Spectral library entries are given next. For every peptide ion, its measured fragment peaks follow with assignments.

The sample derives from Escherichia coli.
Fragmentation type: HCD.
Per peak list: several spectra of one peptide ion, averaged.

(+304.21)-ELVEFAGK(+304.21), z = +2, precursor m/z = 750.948
110.072 (51)
139.087 (188)
141.094 (139)
141.103 (120)
143.100 (264)
143.110 (85)
145.100 (234)
145.110 (218)
147.109 (248)
149.117 (219)
157.098 (84)
159.104 (70)
161.111 (85)
163.098 (52)
163.111 (124)
165.118 (61)
166.102 (94)
175.120 (50)
187.109 (49)
188.111 (89)
201.184 (995)
203.184 (331)
205.191 (429)
219.194 (674)
221.195 (228)
223.201 (264)
259.093 (105)
305.210 (270) (tag ion)
341.146 (110)
404.279 (153)
406.259 (87) (a1+)
433.251 (53)
434.253 (999) (b1+)
451.316 (250) (y1+)
508.337 (308) (y2+)
517.363 (61)
519.342 (129) (a2+)
530.320 (110)
547.337 (561) (b2+)
579.377 (176) (y3+)
618.411 (96) (a3+)
643.368 (54)
646.406 (360) (b3+)
726.445 (195) (y4+)
775.449 (383) (b4+)
855.486 (187) (y5+)
894.523 (61) (a5+)
922.518 (175) (b5+)
954.554 (134) (y6+)
984.527 (104)
993.554 (191) (b6+)
1050.578 (78) (b7+)
1067.630 (185) (y7+)
1068.612 (148)
1097.608 (101)
1178.670 (102)
1195.665 (51)
1196.681 (659)
1282.700 (144)
1340.769 (58)
1352.768 (68)
1354.770 (77)
1356.778 (89)
1358.786 (111)
Match confidence: secure

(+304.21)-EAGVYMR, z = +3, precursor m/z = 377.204
102.056 (172) (Imm-E)
104.054 (69) (Imm-M)
105.067 (41)
110.072 (55)
129.103 (203)
130.088 (51)
133.044 (256)
136.077 (434) (Imm-Y)
139.088 (69)
141.094 (58)
141.103 (67)
143.101 (131)
144.078 (42)
145.062 (42)
145.101 (154)
145.111 (67)
147.109 (102)
149.118 (83)
152.609 (67)
153.110 (999)
156.103 (214)
157.098 (86)
158.082 (54)
158.094 (113) (y1-NH3+)
158.110 (51)
159.105 (50)
160.117 (158)
161.112 (63)
162.096 (126)
163.112 (109)
165.119 (68)
166.103 (170)
174.071 (74)
175.120 (433) (y1+)
183.641 (82)
188.154 (55)
192.111 (155)
196.073 (46)
201.185 (279)
203.185 (75)
205.192 (106)
219.115 (120)
219.195 (189)
221.196 (43)
223.203 (60)
267.119 (143)
287.082 (48)
289.135 (139) (y2-NH3+)
304.229 (61)
305.211 (152) (tag ion)
306.163 (132) (y2+)
406.262 (57) (a1+)
418.297 (99)
434.256 (428) (b1+)
451.319 (395)
452.201 (51) (y3-NH3+)
469.227 (380) (y3+)
505.294 (81) (b2+)
562.316 (151) (b3+)
564.404 (101)
568.297 (53) (y4+)
611.354 (62)
625.319 (147) (y5+)
696.355 (64) (y6+)
Match confidence: secure

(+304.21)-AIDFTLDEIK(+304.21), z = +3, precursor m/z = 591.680
102.056 (138) (Imm-E)
104.053 (53)
136.076 (58)
139.087 (100)
141.094 (70)
143.100 (77)
145.100 (120)
145.110 (51)
147.109 (111)
149.117 (101)
155.082 (87)
157.098 (64)
158.082 (60)
159.104 (55)
161.111 (51)
162.095 (106)
165.118 (59)
166.102 (999)
173.111 (62)
175.119 (65)
182.612 (55)
187.144 (110)
197.129 (54)
201.184 (303)
203.184 (83)
205.191 (134)
215.139 (65)
219.193 (241)
221.195 (67)
223.202 (96)
229.118 (115)
231.114 (52)
235.109 (57)
245.077 (125)
259.093 (67)
291.141 (208)
305.210 (165) (tag ion)
364.216 (52)
376.248 (397) (b1+)
393.177 (59)
398.759 (161)
411.188 (127)
417.737 (65)
428.213 (265)
436.249 (330)
440.187 (59)
447.290 (53)
451.316 (718) (y1+)
478.264 (87)
489.331 (152) (b2+)
508.334 (120)
510.323 (432)
521.335 (52)
549.335 (252)
564.402 (196) (y2+)
582.320 (61)
604.360 (504) (b3+)
703.404 (56)
751.429 (150) (b4+)
808.466 (140) (y4+)
834.465 (162) (b5-H2O+)
852.478 (114) (b5+)
853.469 (53) (b5+ iso1)
1080.590 (61) (b7+)
Match confidence: secure

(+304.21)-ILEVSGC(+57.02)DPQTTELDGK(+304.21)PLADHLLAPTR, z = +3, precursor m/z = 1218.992
139.087 (162)
141.094 (75)
141.103 (108)
143.100 (238)
143.110 (54)
145.100 (220)
145.111 (124)
147.109 (174)
149.117 (165)
161.112 (63)
163.112 (77)
175.120 (139) (y1+)
201.184 (379)
203.185 (108)
205.191 (152)
219.194 (301)
221.195 (100)
223.202 (122)
226.120 (122) (internal PQ)
304.225 (61)
305.211 (329) (tag ion)
373.221 (321) (y3+)
390.300 (186) (a1+)
418.296 (999) (b1+)
420.121 (52) (internal SGC(+57.02)D)
444.259 (265) (y4+)
451.319 (158)
531.380 (295) (b2+)
550.385 (88)
557.341 (137) (y5+)
660.424 (525) (b3+)
666.412 (58)
670.435 (102) (y6+)
759.494 (263) (b4+)
780.461 (114)
785.369 (65)
807.488 (665) (y7+)
846.522 (123) (b5+)
847.011 (310) (y13++)
851.494 (218)
878.525 (110)
904.520 (56) (y14++)
922.511 (72) (y8+)
993.553 (162) (y9+)
1063.584 (50) (b7+)
1148.679 (87)
1149.656 (62)
1178.606 (484) (b8+)
1203.692 (622) (y11+)
1213.641 (79)
1226.656 (79) (b17++)
1239.198 (327) (y20++)
1274.681 (62)
1288.747 (119)
1388.789 (64)
1449.223 (69)
1498.767 (66)
1586.875 (50)
1619.324 (69) (y27++)
1619.857 (80)
1620.295 (89)
1675.882 (57)
1693.020 (145) (y13+)
1962.929 (59)
Match confidence: secure

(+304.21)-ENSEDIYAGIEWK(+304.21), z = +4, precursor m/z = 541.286
102.056 (423) (Imm-E)
104.054 (91)
110.073 (322)
129.103 (59)
130.066 (443)
132.082 (150)
136.077 (999) (Imm-Y)
139.088 (96)
141.095 (81)
141.104 (90)
143.101 (138)
143.120 (191)
145.101 (100)
145.112 (89)
147.110 (136)
149.118 (91)
153.109 (305)
157.099 (69)
158.082 (67)
159.093 (677) (Imm-W)
161.111 (80)
162.095 (65)
163.099 (180)
163.112 (81)
165.120 (82)
166.103 (333)
170.061 (138)
171.114 (85)
175.121 (124)
187.089 (71)
188.112 (84)
194.127 (85)
201.125 (214)
201.184 (365)
203.185 (150)
205.193 (135)
207.114 (101)
217.083 (59)
219.195 (342)
221.196 (107)
223.203 (130)
229.120 (64)
235.109 (159)
245.079 (57)
259.095 (201)
270.125 (77)
292.131 (156) (internal YAG)
305.211 (177) (tag ion)
310.690 (159) (y2-NH3++)
323.224 (110)
418.296 (75)
434.256 (337) (b1+)
438.268 (112)
451.319 (792) (y1+)
548.298 (203) (b2+)
617.321 (79) (b3-H2O+)
635.333 (91) (b3+)
637.400 (292) (y2+)
681.419 (65)
748.423 (62) (y3-H2O+)
766.443 (133) (y3+)
862.376 (64) (b5-NH3+)
879.403 (523) (b5+)
992.486 (228) (b6+)
Match confidence: secure